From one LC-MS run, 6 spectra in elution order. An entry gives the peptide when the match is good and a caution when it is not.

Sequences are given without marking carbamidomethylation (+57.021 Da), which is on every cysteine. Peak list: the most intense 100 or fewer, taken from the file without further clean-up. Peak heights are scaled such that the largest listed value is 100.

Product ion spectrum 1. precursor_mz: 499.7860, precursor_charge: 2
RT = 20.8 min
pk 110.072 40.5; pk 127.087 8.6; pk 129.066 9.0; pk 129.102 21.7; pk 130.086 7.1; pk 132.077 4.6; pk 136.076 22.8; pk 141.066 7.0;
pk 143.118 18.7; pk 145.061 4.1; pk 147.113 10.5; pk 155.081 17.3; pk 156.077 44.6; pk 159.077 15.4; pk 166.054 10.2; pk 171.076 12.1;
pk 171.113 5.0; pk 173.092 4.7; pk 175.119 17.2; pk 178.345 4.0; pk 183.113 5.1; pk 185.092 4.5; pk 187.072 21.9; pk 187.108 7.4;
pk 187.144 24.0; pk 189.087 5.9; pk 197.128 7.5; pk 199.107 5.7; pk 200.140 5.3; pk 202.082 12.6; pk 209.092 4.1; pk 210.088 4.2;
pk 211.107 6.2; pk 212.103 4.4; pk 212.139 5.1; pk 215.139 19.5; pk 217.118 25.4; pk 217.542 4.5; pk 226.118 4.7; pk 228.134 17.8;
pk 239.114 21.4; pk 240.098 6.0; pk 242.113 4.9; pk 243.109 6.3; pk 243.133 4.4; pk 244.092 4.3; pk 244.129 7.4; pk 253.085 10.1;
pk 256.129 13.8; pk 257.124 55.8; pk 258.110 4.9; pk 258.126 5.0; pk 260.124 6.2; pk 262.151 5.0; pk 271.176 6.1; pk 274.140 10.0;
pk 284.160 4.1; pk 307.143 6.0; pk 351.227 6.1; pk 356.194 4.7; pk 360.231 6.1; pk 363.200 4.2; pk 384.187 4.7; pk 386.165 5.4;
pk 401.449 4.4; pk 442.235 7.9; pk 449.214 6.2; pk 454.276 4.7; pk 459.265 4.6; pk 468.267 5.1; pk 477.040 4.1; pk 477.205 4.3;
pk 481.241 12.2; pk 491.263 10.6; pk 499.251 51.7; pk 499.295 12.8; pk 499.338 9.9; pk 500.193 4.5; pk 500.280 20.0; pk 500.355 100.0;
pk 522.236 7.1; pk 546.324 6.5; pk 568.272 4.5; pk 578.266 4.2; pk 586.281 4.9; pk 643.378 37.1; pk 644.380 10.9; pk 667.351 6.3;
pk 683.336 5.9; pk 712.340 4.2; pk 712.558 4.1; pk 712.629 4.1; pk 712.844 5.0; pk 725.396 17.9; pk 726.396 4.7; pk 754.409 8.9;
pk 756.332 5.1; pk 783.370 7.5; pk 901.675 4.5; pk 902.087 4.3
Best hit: INQPGTQIK
Chance of being right: 65%
Peak labels:
  129.102 y1-H2O
  130.086 y1-NH3
  147.113 y1
  200.140 a2
  211.107 b2-NH3
  228.134 b2
  356.194 b3
  546.324 y5
  643.378 y6
  644.380 y6 isotope
  754.409 y7-NH3

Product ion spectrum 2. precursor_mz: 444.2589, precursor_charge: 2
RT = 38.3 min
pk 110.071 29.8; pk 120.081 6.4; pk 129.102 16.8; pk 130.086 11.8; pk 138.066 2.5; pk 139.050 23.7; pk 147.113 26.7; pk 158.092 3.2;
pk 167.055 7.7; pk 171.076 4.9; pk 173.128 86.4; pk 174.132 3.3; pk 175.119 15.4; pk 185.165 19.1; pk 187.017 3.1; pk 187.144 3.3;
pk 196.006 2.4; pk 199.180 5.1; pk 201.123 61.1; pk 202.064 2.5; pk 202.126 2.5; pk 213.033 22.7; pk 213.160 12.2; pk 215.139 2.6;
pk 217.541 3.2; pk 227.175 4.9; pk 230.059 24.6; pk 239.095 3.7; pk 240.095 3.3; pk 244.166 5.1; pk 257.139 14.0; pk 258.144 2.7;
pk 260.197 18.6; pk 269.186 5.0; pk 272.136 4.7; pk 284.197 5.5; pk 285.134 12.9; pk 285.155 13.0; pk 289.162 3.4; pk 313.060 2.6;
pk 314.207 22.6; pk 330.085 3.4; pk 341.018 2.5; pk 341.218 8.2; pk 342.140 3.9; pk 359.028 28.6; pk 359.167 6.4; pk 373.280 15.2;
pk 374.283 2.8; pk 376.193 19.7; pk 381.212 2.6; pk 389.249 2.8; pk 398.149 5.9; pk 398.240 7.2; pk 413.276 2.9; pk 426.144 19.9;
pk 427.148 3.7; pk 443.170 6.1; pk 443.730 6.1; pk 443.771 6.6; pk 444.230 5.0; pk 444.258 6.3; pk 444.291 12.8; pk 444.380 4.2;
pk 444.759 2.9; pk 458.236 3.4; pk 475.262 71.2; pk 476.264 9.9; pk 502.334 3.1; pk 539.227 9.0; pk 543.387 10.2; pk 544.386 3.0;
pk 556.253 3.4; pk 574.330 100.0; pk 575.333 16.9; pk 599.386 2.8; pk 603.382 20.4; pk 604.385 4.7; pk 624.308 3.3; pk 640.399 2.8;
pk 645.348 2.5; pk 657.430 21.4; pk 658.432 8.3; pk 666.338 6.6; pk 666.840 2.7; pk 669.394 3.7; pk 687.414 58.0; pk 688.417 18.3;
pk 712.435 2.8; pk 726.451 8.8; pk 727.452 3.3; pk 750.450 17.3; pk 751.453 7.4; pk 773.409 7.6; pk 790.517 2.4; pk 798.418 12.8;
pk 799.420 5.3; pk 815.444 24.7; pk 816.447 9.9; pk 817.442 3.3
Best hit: HFTTLLR
Chance of being right: 45%
Peak labels:
  110.071 Imm-H
  120.081 Imm-F
  158.092 y1-NH3
  175.119 y1
  257.139 a2
  258.144 a2 isotope
  285.134 b2
  444.258 parent++
  444.759 parent++ isotope
  502.334 y4
  603.382 y5
  604.385 y5 isotope
  750.450 y6
  751.453 y6 isotope
Apparently also in the isolation window: SLIVVSNR, 2+, precursor 444.27. Ions: b2 201.123, y2 289.162, b3 314.207, y3 376.193, b4 413.276, y4 475.262, y5 574.330, y6 687.414

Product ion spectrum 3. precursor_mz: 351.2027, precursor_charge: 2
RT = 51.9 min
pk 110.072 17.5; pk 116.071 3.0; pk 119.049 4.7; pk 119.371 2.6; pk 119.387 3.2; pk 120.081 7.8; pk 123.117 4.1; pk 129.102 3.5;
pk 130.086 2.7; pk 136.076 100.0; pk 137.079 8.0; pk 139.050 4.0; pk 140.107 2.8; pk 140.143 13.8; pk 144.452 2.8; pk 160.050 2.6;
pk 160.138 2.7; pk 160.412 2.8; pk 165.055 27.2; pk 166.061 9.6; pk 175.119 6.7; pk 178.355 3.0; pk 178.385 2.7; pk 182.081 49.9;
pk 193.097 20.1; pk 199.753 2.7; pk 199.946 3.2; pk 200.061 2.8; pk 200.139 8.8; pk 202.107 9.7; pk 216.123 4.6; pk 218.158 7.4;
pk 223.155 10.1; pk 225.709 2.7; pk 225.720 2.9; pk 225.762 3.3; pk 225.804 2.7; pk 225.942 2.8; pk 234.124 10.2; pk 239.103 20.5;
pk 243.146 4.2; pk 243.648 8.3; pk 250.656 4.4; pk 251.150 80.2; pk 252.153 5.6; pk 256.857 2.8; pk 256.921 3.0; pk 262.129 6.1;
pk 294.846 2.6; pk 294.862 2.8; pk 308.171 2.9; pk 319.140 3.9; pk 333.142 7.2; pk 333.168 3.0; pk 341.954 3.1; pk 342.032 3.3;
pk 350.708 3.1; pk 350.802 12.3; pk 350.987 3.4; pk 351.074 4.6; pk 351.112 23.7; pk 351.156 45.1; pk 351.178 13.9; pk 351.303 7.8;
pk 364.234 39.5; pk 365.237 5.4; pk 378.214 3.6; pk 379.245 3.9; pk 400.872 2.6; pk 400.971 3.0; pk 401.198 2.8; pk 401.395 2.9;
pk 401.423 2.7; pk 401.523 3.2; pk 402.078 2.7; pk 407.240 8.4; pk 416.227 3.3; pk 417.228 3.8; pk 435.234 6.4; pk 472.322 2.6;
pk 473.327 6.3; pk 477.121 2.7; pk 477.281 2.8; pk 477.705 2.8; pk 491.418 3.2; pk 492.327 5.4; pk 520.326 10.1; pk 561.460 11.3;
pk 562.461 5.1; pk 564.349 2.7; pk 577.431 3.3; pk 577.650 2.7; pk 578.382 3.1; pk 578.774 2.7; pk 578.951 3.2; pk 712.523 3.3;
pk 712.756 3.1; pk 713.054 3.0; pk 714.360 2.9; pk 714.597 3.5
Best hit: no reliable match

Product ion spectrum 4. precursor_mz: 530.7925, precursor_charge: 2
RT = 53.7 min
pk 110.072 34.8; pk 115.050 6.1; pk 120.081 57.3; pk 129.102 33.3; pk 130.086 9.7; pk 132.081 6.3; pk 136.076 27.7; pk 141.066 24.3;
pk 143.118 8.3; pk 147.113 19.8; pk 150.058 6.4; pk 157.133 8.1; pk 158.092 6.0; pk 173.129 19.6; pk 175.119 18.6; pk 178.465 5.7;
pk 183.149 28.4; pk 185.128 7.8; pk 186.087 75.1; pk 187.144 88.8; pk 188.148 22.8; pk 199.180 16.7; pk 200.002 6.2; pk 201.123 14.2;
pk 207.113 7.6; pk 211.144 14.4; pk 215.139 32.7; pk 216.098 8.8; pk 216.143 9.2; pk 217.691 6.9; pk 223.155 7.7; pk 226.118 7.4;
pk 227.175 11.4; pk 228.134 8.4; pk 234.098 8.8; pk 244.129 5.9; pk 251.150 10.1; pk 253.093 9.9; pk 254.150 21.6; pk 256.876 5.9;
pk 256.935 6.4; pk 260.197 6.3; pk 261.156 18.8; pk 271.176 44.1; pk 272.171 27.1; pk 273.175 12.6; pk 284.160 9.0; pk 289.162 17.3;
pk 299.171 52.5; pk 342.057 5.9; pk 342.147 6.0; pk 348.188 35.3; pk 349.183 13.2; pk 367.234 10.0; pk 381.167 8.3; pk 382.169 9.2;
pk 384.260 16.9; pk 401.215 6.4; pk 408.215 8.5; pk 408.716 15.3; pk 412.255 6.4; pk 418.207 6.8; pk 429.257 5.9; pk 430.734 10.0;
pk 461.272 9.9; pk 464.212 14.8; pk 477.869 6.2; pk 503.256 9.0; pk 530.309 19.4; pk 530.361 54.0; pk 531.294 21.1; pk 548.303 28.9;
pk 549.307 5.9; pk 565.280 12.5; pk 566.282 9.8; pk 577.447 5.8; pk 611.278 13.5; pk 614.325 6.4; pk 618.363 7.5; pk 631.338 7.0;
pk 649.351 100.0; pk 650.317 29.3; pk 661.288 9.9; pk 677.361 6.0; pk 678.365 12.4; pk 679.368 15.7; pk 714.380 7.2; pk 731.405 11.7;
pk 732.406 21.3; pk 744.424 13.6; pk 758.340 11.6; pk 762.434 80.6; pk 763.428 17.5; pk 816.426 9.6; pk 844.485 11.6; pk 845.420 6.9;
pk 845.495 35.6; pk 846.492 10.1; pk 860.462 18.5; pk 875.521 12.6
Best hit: VTPIFVDNR
Chance of being right: 70%
Peak labels:
  120.081 Imm-F
  158.092 y1-NH3
  173.129 a2
  175.119 y1
  201.123 b2
  289.162 y2
  430.734 y7++
  503.256 y4
  860.462 y7
Apparently also in the isolation window: GGALLTSLSNK, 2+, precursor 530.80. Ions: b2 115.050, y1 147.113, b3 186.087, y2 261.156, b4 299.171, y3 348.188, b5 412.255, y4 461.272, y5 548.303, y6 649.351, y7 762.434, y8 875.521

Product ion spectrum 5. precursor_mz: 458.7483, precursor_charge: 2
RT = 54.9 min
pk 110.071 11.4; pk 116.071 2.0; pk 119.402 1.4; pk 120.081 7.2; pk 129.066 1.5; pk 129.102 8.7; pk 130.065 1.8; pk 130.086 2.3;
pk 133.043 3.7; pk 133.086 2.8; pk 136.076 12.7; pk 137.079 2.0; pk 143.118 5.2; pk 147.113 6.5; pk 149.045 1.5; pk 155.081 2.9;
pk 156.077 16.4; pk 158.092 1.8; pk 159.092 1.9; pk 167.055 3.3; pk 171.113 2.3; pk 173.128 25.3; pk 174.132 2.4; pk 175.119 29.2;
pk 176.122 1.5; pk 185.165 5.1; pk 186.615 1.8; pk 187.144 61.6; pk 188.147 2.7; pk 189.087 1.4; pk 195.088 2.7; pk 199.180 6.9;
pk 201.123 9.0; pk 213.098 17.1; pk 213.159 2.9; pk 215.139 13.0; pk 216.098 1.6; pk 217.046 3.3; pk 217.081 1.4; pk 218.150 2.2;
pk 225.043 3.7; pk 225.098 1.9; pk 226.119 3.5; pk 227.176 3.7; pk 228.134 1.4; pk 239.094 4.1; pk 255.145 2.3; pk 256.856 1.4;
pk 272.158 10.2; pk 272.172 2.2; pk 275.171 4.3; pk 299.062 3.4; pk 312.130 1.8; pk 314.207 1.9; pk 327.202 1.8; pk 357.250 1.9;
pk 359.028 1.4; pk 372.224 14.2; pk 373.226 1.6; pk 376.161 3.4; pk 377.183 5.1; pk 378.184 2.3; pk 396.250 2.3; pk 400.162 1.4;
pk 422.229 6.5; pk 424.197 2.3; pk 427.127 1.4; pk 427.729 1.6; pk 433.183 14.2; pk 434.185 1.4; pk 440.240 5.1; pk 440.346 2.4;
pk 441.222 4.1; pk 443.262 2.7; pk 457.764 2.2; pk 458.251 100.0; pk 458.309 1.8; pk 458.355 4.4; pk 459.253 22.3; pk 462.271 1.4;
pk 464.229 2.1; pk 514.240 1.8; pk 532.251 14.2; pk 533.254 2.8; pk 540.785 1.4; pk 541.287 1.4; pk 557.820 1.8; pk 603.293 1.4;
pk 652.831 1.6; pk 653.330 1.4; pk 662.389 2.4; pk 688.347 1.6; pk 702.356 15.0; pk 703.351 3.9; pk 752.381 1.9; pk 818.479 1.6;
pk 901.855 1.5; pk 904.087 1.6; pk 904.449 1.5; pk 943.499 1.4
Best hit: no peptide assigned

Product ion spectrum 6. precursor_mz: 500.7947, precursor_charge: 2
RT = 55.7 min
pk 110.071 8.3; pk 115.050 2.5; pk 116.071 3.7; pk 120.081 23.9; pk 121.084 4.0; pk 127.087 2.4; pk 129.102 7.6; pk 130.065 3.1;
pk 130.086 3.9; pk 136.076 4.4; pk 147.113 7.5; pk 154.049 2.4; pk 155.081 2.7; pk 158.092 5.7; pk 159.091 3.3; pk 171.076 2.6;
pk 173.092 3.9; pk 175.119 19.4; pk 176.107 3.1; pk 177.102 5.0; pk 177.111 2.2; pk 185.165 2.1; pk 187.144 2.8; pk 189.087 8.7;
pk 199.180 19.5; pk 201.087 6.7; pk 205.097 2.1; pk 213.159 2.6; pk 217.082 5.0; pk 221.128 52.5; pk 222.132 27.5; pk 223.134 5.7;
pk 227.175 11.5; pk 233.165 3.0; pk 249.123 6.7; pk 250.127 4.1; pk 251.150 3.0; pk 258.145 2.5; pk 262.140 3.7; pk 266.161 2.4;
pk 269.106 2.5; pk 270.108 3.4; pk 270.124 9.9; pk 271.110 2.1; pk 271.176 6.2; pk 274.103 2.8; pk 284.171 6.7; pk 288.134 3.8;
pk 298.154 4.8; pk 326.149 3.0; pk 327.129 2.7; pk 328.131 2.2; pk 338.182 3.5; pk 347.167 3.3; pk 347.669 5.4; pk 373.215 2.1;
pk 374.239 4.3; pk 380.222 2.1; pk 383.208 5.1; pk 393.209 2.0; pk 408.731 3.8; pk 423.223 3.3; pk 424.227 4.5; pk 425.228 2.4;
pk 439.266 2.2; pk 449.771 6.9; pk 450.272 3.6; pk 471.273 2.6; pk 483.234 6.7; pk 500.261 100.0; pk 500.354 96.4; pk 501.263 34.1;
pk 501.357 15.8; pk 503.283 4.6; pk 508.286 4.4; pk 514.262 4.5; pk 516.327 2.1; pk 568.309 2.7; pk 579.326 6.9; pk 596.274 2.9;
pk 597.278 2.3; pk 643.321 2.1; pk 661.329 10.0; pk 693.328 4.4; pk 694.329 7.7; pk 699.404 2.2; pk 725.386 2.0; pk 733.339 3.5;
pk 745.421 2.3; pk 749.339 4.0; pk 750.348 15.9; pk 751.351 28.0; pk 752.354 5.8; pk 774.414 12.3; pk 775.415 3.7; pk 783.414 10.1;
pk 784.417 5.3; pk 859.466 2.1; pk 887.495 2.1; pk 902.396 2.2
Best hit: LLIFTEHK
Chance of being right: 95%
Modified residues: none | Chemical formula: C48H77N11O12 | Order taken from the database: T5-E6
Peak labels:
  110.071 Imm-H
  120.081 Imm-F
  121.084 Imm-F isotope
  129.102 y1-H2O
  130.086 y1-NH3
  147.113 y1
  199.180 a2
  227.175 b2
  249.123 y4-NH3++
  266.161 y2-H2O
  284.171 y2
  514.262 y4
  643.321 y5-H2O
  661.329 y5
  699.404 b6-H2O
  774.414 y6
  775.415 y6 isotope
  887.495 y7

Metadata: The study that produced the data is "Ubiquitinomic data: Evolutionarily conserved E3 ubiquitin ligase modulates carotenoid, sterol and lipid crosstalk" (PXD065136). Taxonomy: Phaffia rhodozyma. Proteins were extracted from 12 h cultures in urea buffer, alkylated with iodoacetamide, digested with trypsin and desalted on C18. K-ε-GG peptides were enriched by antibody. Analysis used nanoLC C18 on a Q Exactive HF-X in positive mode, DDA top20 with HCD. The sample: strain: CBS 6938; material: cells; time: 12 h culture; extract: K-ε-GG ubiquitin remnant peptide enrichment. The sample was digested using trypsin. The measurements used Q Exactive HF-X as the mass spectrometer and HCD for fragmentation.